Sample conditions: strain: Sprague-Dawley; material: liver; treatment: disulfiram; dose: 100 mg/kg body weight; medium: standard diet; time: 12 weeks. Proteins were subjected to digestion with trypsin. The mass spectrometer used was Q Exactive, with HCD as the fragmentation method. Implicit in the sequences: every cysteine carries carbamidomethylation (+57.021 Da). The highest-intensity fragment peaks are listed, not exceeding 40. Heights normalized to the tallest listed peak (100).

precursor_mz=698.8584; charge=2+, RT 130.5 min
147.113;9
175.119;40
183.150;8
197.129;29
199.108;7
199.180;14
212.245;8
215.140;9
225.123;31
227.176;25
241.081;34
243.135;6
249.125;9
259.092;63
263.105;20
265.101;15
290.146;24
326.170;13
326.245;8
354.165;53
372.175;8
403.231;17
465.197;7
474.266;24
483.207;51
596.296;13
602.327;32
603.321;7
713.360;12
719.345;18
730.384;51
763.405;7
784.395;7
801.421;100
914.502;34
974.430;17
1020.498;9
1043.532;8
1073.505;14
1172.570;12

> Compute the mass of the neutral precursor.
(m/z − 1.00728) × 2 = 1395.702 Da.

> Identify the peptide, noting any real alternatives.
[Gln->pyro-Glu]-QLEELAQQAIDR
Match confidence: almost certain, 99%
Competing matches: none in contention

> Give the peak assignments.
- 175.119: y1
- 197.129: a2
- 215.140: internal LE-CO
- 225.123: b2
- 241.081: internal EE-H2O
- 243.135: internal LE
- 259.092: internal EE
- 290.146: y2
- 326.170: a3
- 354.165: b3
- 372.175: internal LEE
- 403.231: y3
- 465.197: b4-H2O
- 474.266: y4
- 483.207: b4
- 596.296: b5
- 602.327: y5
- 713.360: y6-NH3
- 730.384: y6
- 784.395: y7-NH3
- 801.421: y7
- 914.502: y8